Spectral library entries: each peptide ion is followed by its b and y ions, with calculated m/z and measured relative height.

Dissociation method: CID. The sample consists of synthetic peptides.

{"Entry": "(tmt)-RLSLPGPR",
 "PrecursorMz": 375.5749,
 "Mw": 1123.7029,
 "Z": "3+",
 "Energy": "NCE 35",
 "x": [175.119,193.639,213.627,250.181,270.169,272.172,293.697,329.193,350.239,386.271,398.766,426.246,427.276,475.803,499.355,539.330,586.387,626.362,699.471,739.446,853.546],
 "intensity": [8.00,10.00,27.00,3.00,2.00,4.00,20.00,13.00,16.00,2.00,6.00,75.00,100.00,10.00,3.00,5.00,2.00,4.00,4.00,2.00,1.00],
 "assignment": ["y1","b1^2","y4^2","b2^2","y5^2","y2","b3^2","y3","b4^2","b1","b5^2","y4","b6^2","b7^2","b2","y5","b3","y6","b4","y7","b6"]}

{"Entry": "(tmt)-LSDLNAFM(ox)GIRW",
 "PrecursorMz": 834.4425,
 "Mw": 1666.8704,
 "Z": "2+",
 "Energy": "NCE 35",
 "x": [343.254,361.198,430.286,448.726,474.282,531.304,545.313,658.397,678.339,732.398,772.440,825.408,843.477,896.445,990.546,1010.488,1123.572,1137.581,1194.603,1238.599,1307.687,1325.631],
 "intensity": [13.00,3.00,7.00,4.00,1.00,6.00,100.00,8.00,3.00,18.99,15.00,11.00,16.00,4.00,17.00,6.00,54.98,6.00,3.00,4.00,6.00,15.00],
 "assignment": ["b1","y2","b2","y7^2","y3","y4","b3","b4","y5","b11^2","b5","y6","b6","y7","b7","y8","y9","b8","b9","y10","b10","y11"]}

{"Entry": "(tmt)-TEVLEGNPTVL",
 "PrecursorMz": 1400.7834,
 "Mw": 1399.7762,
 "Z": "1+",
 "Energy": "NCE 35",
 "x": [460.260,559.329,672.413,801.456,858.477,972.520,1069.573,1170.620,1269.689],
 "intensity": [7.00,12.00,16.00,33.01,15.00,100.00,5.00,20.00,64.99],
 "assignment": ["b2","b3","b4","b5","b6","b7","b8","b9","b10"]}

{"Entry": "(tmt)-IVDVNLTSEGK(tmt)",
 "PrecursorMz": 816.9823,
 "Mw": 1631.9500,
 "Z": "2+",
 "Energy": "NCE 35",
 "x": [343.254,376.276,432.255,433.297,442.323,557.350,562.340,649.372,656.418,750.419,770.461,863.504,883.545,977.547,984.593,1071.625,1076.615,1191.642,1200.667,1257.689,1290.710],
 "intensity": [22.00,5.00,1.00,28.00,15.00,100.00,9.00,22.00,18.99,33.01,24.00,15.00,17.00,33.01,11.00,3.00,68.02,28.00,13.00,2.00,29.00],
 "assignment": ["b1","y1","y6^2","y2","b2","b3","y3","y4","b4","y5","b5","y6","b6","y7","b7","b8","y8","y9","b9","b10","y10"]}

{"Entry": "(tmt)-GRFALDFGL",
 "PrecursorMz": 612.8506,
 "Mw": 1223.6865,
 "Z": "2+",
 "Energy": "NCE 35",
 "x": [331.203,387.745,445.258,518.792,547.303,590.361,774.482,889.509],
 "intensity": [1.00,2.00,100.00,6.00,9.00,5.00,2.00,3.00],
 "assignment": ["b4^2","b5^2","b6^2","b7^2","b8^2","b3","b5","b6"]}